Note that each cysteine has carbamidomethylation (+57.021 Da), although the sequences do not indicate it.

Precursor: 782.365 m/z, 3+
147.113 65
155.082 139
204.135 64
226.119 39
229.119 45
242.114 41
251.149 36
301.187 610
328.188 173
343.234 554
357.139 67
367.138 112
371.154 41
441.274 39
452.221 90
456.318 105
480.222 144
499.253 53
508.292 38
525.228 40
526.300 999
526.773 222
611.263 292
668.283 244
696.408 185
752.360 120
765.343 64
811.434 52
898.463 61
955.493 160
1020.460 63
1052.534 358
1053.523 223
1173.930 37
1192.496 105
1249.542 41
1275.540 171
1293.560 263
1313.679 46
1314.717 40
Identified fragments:
- 147.113: y1 +K
- 204.135: y2 +G
- 301.187: y3 +P
- 526.300: y6 +PGA
- 696.408: y8 +GI
- 811.434: y9 +N[+0.9840]
- 898.463: y10 +S
- 955.493: y11 +G
- 1052.534: y12 +P
- 526.773: y12++
- 367.138: b4
- 480.222: b5 +L
- 611.263: b6 +M
- 668.283: b7 +G
- 765.343: b8 +P
- 1020.460: b11 +PGT
- 1192.496: b13 +DG
- 1293.560: b14 +T
- 1275.540: b14-H2O
- 155.082: internal GP
- 226.119: internal PGA
- 242.114: internal PGS
- 357.139: internal PGSN[+0.9840]
Proposed sequence: GDHGLMGPPGTDGTPGSN[+0.9840]GIPGAPGK
Match confidence: 99%
Modified residues: deamidation on N18; Matched intensity: 72%; From protein: Collagen alpha-1(IV) chain (LOC113501210, A0A7E5WBL6); Location: 745-770; Taxon: Trichoplusia ni; Measured neutral mass: 2344.073 Da

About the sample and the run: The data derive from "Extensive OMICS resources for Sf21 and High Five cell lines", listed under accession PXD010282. Species in the dataset: Spodoptera frugiperda and Trichoplusia ni. Experimental condition: strain: High Five; material: cells; extract: tryptic peptides, high pH reversed-phase prefractionated; method: MaxQuant Andromeda peak list, HCD FTMS. Protease used: trypsin. Fragment m/z values are singly charged equivalents where a charge could be assigned, and as recorded otherwise.